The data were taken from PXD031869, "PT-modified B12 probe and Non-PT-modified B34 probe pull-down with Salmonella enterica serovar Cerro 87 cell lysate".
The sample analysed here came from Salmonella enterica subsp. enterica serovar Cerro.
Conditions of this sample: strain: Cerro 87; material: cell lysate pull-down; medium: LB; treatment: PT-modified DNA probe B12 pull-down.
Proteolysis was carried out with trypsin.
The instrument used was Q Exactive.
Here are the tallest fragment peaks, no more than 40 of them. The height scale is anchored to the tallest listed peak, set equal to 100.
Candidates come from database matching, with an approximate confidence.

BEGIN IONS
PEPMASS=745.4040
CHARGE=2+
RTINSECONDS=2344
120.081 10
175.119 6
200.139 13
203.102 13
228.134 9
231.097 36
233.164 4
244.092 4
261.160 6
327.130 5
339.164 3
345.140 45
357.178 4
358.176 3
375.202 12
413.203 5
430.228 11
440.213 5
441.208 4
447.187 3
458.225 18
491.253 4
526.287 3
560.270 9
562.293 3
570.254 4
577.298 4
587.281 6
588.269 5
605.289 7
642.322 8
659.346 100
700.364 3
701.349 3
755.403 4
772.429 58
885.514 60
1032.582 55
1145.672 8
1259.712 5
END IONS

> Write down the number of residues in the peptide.
A total of 13 residues.

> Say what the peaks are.
- 120.081: Imm-F
- 175.119: y1
- 200.139: NL-28 internal
- 203.102: a2
- 228.134: NL internal
- 231.097: b2
- 233.164: LF-28 internal
- 244.092: EN internal
- 261.160: LF internal
- 327.130: b3-18
- 339.164: ENL-18 internal
- 345.140: b3
- 357.178: ENL internal
- 375.202: NLF internal
- 430.228: a4
- 440.213: b4-18
- 458.225: b4
- 491.253: y4
- 562.293: y5
- 577.298: a5
- 587.281: b5-18
- 588.269: b5-17
- 605.289: b5
- 642.322: y6-17
- 659.346: y6
- 700.364: b6-18
- 701.349: b6-17
- 755.403: y7-17
- 772.429: y7
- 885.514: y8
- 1032.582: y9
- 1145.672: y10
- 1259.712: y11

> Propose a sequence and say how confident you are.
TENLFILPASQTR
ID confidence: very strong, 99%

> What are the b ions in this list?
b2, b3, b4 and b5.

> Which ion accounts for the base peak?
The signal at m/z 659.346 corresponds to y6, namely the last 6 residues (PASQTR), charge 1+.

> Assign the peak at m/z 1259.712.
The peak at m/z 1259.712 is the ion y11, which here means the last 11 residues (NLFILPASQTR), charge 1+.